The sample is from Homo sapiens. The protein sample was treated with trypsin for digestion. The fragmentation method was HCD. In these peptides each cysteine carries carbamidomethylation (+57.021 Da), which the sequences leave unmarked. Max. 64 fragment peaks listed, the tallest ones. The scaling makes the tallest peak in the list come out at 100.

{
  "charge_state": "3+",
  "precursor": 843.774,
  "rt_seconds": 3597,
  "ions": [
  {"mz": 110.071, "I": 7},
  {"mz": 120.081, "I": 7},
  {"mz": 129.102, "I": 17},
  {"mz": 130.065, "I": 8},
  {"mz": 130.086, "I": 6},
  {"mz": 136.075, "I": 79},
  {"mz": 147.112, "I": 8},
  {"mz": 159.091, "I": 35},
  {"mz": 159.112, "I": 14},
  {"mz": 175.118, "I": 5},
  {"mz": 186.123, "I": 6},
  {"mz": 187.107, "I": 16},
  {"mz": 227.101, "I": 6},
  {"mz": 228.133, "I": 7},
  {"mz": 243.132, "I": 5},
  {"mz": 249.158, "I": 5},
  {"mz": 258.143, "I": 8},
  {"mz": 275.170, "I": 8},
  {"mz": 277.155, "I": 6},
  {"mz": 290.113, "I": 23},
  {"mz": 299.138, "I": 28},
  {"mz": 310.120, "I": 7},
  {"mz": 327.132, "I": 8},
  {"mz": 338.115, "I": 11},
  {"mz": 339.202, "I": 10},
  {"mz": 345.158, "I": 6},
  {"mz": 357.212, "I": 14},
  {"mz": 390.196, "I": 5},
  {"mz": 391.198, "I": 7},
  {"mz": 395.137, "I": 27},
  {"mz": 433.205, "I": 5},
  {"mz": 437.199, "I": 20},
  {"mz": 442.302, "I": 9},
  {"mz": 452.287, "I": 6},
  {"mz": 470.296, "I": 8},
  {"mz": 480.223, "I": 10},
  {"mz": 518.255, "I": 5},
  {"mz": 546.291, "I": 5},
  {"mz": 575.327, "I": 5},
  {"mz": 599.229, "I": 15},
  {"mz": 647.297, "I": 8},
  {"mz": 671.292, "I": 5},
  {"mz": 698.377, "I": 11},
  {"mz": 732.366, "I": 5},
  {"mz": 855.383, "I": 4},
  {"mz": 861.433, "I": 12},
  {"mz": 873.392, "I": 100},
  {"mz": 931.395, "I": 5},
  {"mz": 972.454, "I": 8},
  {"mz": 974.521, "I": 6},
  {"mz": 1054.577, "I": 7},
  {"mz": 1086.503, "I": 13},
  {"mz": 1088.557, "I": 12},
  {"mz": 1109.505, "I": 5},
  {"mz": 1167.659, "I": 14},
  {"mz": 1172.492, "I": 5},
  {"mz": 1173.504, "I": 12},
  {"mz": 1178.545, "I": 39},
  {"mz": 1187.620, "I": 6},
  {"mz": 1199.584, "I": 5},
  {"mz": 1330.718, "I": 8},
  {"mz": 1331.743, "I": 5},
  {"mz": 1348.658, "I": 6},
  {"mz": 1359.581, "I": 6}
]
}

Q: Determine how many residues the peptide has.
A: 22 residues in total.

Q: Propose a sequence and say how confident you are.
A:
1) SVLGLPEKETIYLNVPEEQDQK (confidence 99%)

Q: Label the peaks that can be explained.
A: 147.112 y1+, 275.170 y2+, 390.196 y3+, 518.255 y4+, 647.297 y5+, 873.392 y7+, 437.199 y7++, 972.454 y8+, 1086.503 y9+, 1199.584 y10+, 187.107 b2+, 357.212 b4+, 470.296 b5+, 1054.577 b10+, 1167.659 b11+, 1330.718 b12+, 129.102 y1-H2O+, 130.086 y1-NH3+, 258.143 y2-NH3+, 855.383 y7-H2O+, 339.202 b4-H2O+, 452.287 b5-H2O+, 575.327 b11-H2O++, 159.112 a2+, 442.302 a5+, 227.101 internal PE, 228.133 internal LN, 249.158 internal IY-CO, 277.155 internal IY, 391.198 internal YLN, 599.229 internal PEEQD, 136.075 imm. Y

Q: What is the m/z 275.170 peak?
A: The peak at m/z 275.170 comes from y2+, that is, the last 2 residues (QK), charge 1+.

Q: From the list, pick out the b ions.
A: b2, b4, b5, b10, b11 and b12.